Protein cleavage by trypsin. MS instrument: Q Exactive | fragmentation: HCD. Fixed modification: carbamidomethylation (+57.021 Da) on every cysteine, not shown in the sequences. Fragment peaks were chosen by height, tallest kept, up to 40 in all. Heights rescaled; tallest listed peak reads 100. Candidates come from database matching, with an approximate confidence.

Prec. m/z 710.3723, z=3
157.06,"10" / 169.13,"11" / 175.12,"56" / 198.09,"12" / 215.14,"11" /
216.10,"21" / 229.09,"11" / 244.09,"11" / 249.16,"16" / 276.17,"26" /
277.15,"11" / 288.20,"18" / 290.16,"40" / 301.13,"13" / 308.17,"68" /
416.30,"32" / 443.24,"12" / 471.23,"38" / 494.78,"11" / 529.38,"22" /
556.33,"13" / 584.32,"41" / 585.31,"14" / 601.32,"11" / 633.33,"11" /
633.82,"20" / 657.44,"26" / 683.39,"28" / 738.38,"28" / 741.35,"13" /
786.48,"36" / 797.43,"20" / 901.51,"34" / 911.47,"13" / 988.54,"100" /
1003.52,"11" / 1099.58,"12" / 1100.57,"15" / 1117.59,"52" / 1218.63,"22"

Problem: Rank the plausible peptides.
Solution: GLHYLVNNTESDEQLKIR (99%)

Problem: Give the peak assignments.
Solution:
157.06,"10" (unassigned) / 169.13,"11" (unassigned) / 175.12,"56" (y1) / 198.09,"12" (internal-NT-H2O) / 215.14,"11" (unassigned) /
216.10,"21" (internal-NT) / 229.09,"11" (internal-NN) / 244.09,"11" (unassigned) / 249.16,"16" (internal-YL-CO) / 276.17,"26" (unassigned) /
277.15,"11" (internal-YL) / 288.20,"18" (y2) / 290.16,"40" (b3-H2O) / 301.13,"13" (internal-HY) / 308.17,"68" (b3) /
416.30,"32" (y3) / 443.24,"12" (a4) / 471.23,"38" (b4) / 494.78,"11" (y8++) / 529.38,"22" (y4) /
556.33,"13" (a5) / 584.32,"41" (b5) / 585.31,"14" (unassigned) / 601.32,"11" (unassigned) / 633.33,"11" (unassigned) /
633.82,"20" (unassigned) / 657.44,"26" (y5) / 683.39,"28" (b6) / 738.38,"28" (unassigned) / 741.35,"13" (unassigned) /
786.48,"36" (y6) / 797.43,"20" (b7) / 901.51,"34" (y7) / 911.47,"13" (b8) / 988.54,"100" (y8) /
1003.52,"11" (unassigned) / 1099.58,"12" (y9-H2O) / 1100.57,"15" (y9-H2O 13C) / 1117.59,"52" (y9) / 1218.63,"22" (y10)

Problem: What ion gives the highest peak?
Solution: At m/z 988.54 the ion is y8, which denotes the last 8 residues (SDEQLKIR), charge 1+.